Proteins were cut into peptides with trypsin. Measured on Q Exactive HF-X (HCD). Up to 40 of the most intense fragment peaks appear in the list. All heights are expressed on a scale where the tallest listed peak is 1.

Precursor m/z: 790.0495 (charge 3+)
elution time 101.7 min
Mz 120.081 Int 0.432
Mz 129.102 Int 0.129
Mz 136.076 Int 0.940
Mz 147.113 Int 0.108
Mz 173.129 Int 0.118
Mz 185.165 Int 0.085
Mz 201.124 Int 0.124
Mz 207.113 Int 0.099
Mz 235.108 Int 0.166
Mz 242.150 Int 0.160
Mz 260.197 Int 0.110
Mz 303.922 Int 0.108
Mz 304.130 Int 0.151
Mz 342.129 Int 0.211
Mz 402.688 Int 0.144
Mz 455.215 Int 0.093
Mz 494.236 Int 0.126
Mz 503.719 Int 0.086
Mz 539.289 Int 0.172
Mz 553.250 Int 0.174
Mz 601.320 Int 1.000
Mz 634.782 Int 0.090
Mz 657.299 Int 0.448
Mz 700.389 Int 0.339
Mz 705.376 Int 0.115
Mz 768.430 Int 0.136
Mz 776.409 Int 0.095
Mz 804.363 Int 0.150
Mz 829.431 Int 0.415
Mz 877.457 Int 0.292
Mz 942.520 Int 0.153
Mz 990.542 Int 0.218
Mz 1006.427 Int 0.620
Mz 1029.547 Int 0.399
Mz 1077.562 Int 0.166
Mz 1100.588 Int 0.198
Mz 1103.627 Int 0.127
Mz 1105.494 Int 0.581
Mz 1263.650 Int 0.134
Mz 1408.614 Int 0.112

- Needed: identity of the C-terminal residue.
  K, that is, lysine.

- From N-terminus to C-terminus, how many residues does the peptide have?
  21 residues long.

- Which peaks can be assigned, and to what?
  147.113	y1+
260.197	y2+
601.320	y5+
700.389	y6+
829.431	y7+
942.520	y8+
1029.547	y9+
1100.588	y10+
1263.650	y11+
494.236	b5+
657.299	b6+
804.363	b7+
402.688	b7++
1006.427	b9+
503.719	b9++
1105.494	b10+
553.250	b10++
634.782	b11++
129.102	y1-H2O+
1408.614	b13-H2O+
173.129	int SL-CO
201.124	int SL
342.129	int PED
455.215	int EVPE
120.081	F immonium
136.076	Y immonium

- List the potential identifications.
  HGGELYFSDVYASLEVPEDIK 99%
Probably co-isolated: YAIQLITAASLVC[Carbamidomethyl]R/2 at m/z 789.94, with b2+ 235.108, y6+ 705.376, y7+ 776.409, y8+ 877.457, y9+ 990.542, y10+ 1103.627